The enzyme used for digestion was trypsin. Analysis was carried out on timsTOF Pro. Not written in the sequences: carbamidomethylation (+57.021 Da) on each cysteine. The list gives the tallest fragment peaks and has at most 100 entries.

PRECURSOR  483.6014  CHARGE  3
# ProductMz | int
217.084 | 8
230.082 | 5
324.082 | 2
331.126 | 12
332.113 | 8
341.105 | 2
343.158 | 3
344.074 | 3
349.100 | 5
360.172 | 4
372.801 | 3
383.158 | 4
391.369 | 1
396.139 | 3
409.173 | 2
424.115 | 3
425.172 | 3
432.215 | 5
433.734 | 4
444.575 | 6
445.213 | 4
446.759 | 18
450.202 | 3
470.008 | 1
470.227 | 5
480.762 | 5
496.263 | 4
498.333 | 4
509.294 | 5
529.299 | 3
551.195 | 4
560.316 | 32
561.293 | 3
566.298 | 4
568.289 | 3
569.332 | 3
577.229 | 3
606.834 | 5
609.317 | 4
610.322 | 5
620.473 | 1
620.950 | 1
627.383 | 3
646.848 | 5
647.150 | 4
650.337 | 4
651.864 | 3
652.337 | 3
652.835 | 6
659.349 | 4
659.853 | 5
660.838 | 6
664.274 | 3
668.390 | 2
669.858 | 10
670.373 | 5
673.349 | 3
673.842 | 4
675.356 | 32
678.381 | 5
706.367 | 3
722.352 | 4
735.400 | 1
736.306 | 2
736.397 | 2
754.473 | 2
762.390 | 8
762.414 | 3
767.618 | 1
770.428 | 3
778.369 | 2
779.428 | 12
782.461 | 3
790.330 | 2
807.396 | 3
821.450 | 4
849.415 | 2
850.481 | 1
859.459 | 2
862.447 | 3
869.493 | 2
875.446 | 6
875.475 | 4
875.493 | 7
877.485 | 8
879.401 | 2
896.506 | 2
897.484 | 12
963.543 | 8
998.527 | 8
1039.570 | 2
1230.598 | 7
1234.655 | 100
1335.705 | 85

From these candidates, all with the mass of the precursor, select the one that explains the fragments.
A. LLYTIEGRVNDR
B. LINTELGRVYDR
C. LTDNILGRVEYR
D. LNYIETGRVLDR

Candidate C, LTDNILGRVEYR.

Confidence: 0.99
Assignments:
217.084,internal-TD
331.126,internal-TDN
433.734,b(8)-NH3++
446.759,y(7)++
450.202,y(3)-NH3
560.316,y(9)++
566.298,y(4)
609.317,y(10)-NH3++
659.349,y(11)-H2O++
659.853,y(11)-NH3++
670.373,b(6)
762.390,y(6)-NH3
779.428,y(6)
875.475,y(7)-NH3
1234.655,y(10)
1335.705,y(11)